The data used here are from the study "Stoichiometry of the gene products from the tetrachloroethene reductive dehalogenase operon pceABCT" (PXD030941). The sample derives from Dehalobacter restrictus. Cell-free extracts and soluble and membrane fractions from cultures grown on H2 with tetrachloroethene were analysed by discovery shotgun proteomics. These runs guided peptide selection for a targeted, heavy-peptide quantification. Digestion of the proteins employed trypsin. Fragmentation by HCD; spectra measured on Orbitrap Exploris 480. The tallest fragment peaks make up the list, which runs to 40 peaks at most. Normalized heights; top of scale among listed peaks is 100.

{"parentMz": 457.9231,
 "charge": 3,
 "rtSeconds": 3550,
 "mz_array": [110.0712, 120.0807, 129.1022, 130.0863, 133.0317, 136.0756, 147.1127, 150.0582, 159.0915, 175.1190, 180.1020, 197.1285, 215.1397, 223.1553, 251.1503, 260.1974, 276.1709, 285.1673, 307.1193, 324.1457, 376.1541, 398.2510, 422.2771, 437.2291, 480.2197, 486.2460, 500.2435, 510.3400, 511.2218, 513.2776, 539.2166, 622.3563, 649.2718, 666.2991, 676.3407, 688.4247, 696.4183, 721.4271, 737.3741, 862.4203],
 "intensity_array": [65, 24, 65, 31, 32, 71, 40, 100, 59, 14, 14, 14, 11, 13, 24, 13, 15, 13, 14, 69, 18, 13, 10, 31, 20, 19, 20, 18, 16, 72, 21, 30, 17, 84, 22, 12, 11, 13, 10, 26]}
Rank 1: RAGLDYWHLLK
Probability: 99%
Chemical formula: C65H98N18O15 | Mass error: +1.1 ppm | Bonds covered: 8 of 10 | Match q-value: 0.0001 | Source protein: Putative tRNA (cytidine(34)-2'-O)-methyltransferase (GQ588_09290, A0A857DM93) | Position in protein: 51-61 | Protein's organism: Dehalobacter restrictus | Precursor neutral mass: 1370.747 Da
Matched peaks: 147.1127 is y1 | 260.1974 is y2 | 510.3400 is y4 | 696.4183 is y5 | 285.1673 is b3 | 398.2510 is b4 | 513.2776 is b5 | 676.3407 is b6 | 862.4203 is b7 | 500.2435 is b8(2+) | 129.1022 is y1-H2O | 130.0863 is y1-NH3 | 223.1553 is internal HL-CO | 251.1503 is internal HL | 324.1457 is internal WH | 437.2291 is internal WHL | 110.0712 is Imm-H | 136.0756 is Imm-Y | 159.0915 is Imm-W
Likely interfering peptide: LM[Oxidation]DYIVAEFKK, 3+, precursor 458.24. Ions: 376.1541 is b3 | 422.2771 is y3 | 539.2166 is b4 | 622.3563 is y5 | 721.4271 is y6